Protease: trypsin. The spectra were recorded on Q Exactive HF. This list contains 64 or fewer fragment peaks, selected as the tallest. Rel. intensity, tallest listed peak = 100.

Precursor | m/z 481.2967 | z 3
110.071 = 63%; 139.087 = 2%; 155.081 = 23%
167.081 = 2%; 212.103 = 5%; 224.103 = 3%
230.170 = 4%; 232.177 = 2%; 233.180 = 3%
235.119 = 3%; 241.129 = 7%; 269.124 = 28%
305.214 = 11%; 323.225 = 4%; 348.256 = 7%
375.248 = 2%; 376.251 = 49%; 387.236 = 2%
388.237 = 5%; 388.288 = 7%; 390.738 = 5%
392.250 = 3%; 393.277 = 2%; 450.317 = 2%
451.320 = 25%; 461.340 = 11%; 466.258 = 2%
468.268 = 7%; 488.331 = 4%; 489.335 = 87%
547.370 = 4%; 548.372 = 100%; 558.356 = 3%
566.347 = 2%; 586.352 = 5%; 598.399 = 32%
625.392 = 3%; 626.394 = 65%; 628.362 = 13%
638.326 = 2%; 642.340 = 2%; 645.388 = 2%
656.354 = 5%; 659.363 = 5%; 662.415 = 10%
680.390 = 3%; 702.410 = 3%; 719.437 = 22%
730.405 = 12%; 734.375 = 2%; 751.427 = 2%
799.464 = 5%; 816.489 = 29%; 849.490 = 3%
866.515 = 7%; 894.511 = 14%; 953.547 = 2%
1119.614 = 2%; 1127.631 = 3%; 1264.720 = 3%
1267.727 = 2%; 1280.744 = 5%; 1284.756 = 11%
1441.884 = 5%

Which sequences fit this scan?
(+304.21)-AIHPGNPK(+304.21) - 0.99

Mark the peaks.
- y1, 451.320
- y2, 548.372
- y3, 662.415
- y4, 719.437
- y5, 816.489
- y6, 953.547
- b1, 376.251
- b2, 489.335
- b3, 626.394
- b5²⁺, 390.738
- b6, 894.511
- y3-NH3, 645.388
- y4-NH3, 702.410
- y5-NH3, 799.464
- a1, 348.256
- a2, 461.340
- a3, 598.399
- a6, 866.515
- precursor, 1441.884
- int(PG), 155.081
- int(NP), 212.103
- int(HP), 235.119
- int(PGN), 269.124
- imm H, 110.071
- cleaved tag, 305.214